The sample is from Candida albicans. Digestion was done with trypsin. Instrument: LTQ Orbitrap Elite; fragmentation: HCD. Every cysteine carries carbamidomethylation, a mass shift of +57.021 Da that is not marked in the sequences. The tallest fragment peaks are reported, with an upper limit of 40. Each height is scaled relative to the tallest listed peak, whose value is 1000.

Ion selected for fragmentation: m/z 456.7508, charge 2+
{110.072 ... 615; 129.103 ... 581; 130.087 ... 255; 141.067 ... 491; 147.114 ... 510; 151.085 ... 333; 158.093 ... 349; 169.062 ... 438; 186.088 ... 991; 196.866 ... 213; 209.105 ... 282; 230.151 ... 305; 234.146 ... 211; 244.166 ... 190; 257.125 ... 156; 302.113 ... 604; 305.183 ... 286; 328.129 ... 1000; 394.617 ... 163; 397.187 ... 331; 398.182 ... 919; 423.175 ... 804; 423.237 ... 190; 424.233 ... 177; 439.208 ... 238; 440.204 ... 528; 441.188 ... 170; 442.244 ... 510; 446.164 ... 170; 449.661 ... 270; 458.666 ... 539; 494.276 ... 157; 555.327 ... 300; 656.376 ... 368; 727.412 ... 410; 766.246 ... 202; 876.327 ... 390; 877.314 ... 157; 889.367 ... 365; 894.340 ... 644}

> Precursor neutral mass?
That works out to 911.487 Da: (m/z − 1.00728) × 2.

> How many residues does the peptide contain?
9 residues.

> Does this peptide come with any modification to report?
No modifications to list.

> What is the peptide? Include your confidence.
ANATIHASK
Estimated probability: 99%

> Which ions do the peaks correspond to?
immonium H 110.072
y1-H2O 129.103
y1-NH3 130.087
y1 147.114
a2 158.093
b2-NH3 169.062
b2 186.088
y2 234.146
b3 257.125
y3 305.183
int(ATIH) 423.237
y4-H2O 424.233
y4 442.244
y5 555.327
y6 656.376
y7 727.412